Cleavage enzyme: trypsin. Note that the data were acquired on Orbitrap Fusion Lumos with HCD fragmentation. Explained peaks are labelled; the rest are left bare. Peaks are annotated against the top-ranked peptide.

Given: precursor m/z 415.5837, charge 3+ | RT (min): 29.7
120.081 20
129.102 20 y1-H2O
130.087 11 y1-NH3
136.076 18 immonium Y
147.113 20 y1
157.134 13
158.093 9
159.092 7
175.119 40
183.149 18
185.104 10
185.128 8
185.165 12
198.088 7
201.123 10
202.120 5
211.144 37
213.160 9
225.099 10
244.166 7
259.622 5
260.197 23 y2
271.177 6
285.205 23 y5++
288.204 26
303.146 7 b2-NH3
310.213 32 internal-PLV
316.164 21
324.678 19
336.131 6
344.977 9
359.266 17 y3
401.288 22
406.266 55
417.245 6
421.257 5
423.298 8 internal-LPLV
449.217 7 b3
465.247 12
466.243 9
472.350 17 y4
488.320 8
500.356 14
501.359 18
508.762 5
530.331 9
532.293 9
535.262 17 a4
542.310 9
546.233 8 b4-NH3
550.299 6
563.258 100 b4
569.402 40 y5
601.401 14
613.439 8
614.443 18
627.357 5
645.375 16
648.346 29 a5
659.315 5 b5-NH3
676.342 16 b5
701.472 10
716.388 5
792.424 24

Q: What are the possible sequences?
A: {"YRENLPLVLK": "confident"}

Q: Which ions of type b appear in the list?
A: b3, b4 and b5.

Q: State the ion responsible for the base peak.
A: Ion b4 is the peak at m/z 563.258: the first 4 residues (YREN), charge 1+.

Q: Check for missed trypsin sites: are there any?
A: 1 missed, following R2.

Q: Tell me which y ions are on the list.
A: y1, y2, y3, y4 and y5.